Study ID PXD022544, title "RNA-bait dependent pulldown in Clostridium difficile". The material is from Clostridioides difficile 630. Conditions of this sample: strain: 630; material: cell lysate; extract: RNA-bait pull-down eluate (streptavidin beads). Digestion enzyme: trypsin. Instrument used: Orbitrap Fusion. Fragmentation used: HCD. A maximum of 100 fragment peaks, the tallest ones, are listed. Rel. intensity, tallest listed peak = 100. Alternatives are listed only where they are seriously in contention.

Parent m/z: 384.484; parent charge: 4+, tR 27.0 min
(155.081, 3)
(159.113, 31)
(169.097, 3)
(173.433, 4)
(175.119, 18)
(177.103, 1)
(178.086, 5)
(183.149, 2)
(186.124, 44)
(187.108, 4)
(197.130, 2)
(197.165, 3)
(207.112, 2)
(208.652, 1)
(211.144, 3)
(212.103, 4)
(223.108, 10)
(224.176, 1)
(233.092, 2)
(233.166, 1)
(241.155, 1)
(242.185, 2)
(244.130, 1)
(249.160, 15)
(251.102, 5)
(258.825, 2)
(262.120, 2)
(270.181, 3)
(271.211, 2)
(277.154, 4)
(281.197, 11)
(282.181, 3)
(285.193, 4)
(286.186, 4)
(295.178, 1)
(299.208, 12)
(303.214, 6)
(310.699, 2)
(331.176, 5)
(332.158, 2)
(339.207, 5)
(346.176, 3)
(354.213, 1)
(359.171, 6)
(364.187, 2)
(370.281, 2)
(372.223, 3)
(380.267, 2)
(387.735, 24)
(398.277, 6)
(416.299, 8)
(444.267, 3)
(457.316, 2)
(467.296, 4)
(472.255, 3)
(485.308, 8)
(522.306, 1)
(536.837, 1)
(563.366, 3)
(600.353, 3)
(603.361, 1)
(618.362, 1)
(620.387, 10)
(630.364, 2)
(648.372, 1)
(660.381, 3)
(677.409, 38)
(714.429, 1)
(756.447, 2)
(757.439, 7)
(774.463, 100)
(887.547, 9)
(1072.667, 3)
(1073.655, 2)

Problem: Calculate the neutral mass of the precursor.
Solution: 1533.907 Da, from (m/z − 1.00728) × 4.

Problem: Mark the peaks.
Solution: 155.081 is internal PG | 159.113 is internal SV-CO | 169.097 is internal SV-H2O | 175.119 is y1 | 183.149 is internal IP-CO | 186.124 is internal GK | 187.108 is internal SV | 208.652 is y3²⁺ | 211.144 is internal IP | 212.103 is internal PGG | 223.108 is internal YS-CO | 233.092 is internal YS-H2O | 242.185 is internal KI | 244.130 is internal SVG | 249.160 is a2 | 251.102 is internal YS | 258.825 is y7³⁺ | 262.120 is internal GGF | 277.154 is b2 | 285.193 is internal VGK | 286.186 is y2-NH3 | 299.208 is internal GKI | 303.214 is y2 | 310.699 is y5²⁺ | 339.207 is y6²⁺ | 346.176 is b3-H2O | 359.171 is internal PGGF | 364.187 is b3 | 372.223 is b7-H2O²⁺ | 387.735 is y7²⁺ | 398.277 is internal VGKI | 416.299 is y3 | 472.255 is internal PGGFL | 536.837 is y10²⁺ | 563.366 is y4 | 600.353 is internal PGGFLK | 603.361 is y5-NH3 | 620.387 is y5 | 630.364 is b6-H2O | 648.372 is b6 | 660.381 is y6-NH3 | 677.409 is y6 | 757.439 is y7-NH3 | 774.463 is y7 | 887.547 is y8 | 1072.667 is y10

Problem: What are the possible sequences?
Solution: LYSVGKIPGGFLKR [99%]

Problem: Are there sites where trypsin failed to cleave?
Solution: missed=2; after K6 and K13.